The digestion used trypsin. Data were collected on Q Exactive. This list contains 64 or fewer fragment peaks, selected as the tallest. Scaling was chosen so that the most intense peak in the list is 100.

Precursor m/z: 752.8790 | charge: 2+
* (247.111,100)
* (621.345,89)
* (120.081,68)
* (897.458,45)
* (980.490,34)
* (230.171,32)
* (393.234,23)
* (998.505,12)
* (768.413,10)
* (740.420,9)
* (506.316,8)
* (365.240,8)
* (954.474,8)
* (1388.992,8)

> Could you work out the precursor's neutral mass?
The value is 1503.743 Da, the product of (m/z − 1.00728) and 2.

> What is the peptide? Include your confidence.
(tmt)-YLDFETFLPM [99%]

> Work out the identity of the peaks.
immonium F (120.081) | tag ion (230.171) | y2 (247.111) | a1 (365.240) | b1 (393.234) | b2 (506.316) | b3 (621.345) | a4 (740.420) | b4 (768.413) | b5 (897.458) | b6-H2O (980.490) | b6 (998.505)

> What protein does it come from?
Cardiac myosin light chain-1 (cmlc1, A0A8N7UZM3), residues 109 to 118.

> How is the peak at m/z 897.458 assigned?
m/z 897.458 is due to b5, that is, the first 5 residues (YLDFE), charge 1+.

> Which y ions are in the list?
y2.

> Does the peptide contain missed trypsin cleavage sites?
None.